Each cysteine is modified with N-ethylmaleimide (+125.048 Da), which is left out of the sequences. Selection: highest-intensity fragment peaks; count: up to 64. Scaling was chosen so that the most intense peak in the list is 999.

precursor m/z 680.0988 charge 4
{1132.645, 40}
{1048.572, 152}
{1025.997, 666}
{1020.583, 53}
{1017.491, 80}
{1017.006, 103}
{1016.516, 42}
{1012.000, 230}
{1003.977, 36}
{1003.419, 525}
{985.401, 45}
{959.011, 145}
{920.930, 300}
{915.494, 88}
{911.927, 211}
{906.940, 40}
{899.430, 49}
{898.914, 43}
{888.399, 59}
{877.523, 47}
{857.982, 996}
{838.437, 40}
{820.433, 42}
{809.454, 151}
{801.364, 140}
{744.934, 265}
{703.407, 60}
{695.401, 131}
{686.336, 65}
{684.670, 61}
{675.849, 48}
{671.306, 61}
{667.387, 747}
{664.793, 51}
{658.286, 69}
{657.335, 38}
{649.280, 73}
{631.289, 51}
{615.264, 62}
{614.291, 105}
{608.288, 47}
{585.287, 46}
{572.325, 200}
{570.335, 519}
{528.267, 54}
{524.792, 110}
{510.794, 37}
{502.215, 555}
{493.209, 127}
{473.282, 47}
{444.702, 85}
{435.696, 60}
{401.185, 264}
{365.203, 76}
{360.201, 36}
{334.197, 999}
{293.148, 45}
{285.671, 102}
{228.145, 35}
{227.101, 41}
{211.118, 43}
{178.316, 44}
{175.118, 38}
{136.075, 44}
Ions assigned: 175.118 (y1+ +R) | 360.201 (y3+ +AN) | 473.282 (y4+ +L) | 570.335 (y5+ +P) | 285.671 (y5++) | 667.387 (y6+ +P) | 334.197 (y6++) | 877.523 (y8+ +PL) | 1132.645 (y11+ +PGT) | 695.401 (y13++ +TR) | 744.934 (y14++ +V) | 809.454 (y15++ +E) | 857.982 (y16++ +P) | 572.325 (y16+++) | 915.494 (y17++ +D) | 959.011 (y18++ +S) | 1016.516 (y19++ +D) | 228.145 (b2+ +AR) | 365.203 (b3+ +H) | 528.267 (b4+ +Y) | 585.287 (b5+ +G) | 293.148 (b5++) | 686.336 (b6+ +T) | 801.364 (b7+ +D) | 401.185 (b7++) | 888.399 (b8+ +S) | 444.702 (b8++) | 1003.419 (b9+ +D) | 502.215 (b9++) | 615.264 (b11++ +PE) | 664.793 (b12++ +V) | 920.930 (b17++) | 614.291 (b17+++) | 1025.997 (b19++ +PL) | 211.118 (b2-NH3+) | 435.696 (b8-H2O++) | 985.401 (b9-H2O+) | 493.209 (b9-H2O++) | 911.927 (b17-H2O++) | 1017.491 (b19-NH3++) | 227.101 (PE internal) | 136.075 (imm. Y)
Peptide matches:
* ARHYGTDSDPEVTRPGTPLPPLANR (prob. 0.99)
Formula: C117H185N37O38 | Bond coverage: 18 of 24 | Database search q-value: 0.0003 | Precursor neutral mass: 2716.366 Da | Order taken from the database: A1-R2, T13-R14, P15-T17, P18-L19, A23-N24

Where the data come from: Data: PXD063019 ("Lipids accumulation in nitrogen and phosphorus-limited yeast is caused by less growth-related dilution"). Species in the dataset: Yarrowia lipolytica and Rhodotorula toruloides. Conditions of this sample: strain: IFO0880; material: cells; method: label-free data-dependent acquisition, Orbitrap Fusion Lumos. Protein cleavage by trypsin. The peptide ions were fragmented by HCD.